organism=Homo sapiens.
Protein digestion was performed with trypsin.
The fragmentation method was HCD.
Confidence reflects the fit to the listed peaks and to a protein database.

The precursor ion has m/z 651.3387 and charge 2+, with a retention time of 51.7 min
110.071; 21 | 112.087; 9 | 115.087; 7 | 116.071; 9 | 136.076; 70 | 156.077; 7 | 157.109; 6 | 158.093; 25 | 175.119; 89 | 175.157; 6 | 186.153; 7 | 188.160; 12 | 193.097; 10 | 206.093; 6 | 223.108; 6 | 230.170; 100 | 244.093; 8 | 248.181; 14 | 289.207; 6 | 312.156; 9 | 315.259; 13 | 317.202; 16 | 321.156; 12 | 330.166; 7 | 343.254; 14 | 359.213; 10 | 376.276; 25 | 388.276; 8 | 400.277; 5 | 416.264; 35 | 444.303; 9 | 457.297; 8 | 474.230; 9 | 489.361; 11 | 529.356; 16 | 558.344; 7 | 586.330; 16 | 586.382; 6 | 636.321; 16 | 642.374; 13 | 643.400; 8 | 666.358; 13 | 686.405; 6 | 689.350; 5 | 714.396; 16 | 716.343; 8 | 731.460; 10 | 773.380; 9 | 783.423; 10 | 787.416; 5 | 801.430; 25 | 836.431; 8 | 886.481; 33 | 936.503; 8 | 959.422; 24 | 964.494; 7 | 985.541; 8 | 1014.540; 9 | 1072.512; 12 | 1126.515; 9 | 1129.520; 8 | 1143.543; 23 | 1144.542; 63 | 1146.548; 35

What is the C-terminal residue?
The residue is arginine (R).

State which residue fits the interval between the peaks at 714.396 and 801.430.
The spacing of 87.034 matches serine (S), whose residue mass is 87.032.

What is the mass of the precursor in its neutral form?
In daltons, 1300.663, from (m/z − 1.00728) × 2.

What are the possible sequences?
1. (tmt)-LGGEQSYYR (prob. 0.99)

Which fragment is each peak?
y1 at 175.119, y5 at 716.343, y8 at 959.422, b1 at 343.254, b2 at 400.277, b3 at 457.297, b5 at 714.396, b6 at 801.430, b7 at 964.494, y1-H2O at 157.109, y1-NH3 at 158.093, y2-NH3 at 321.156, b6-H2O at 783.423, a1 at 315.259, a5 at 686.405, a7 at 936.503, GGE internal at 244.093, immonium R-NH3 at 112.087, immonium Y at 136.076, cleaved tag at 230.170

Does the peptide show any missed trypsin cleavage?
Missed sites: 0.

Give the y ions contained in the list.
y1, y5 and y8.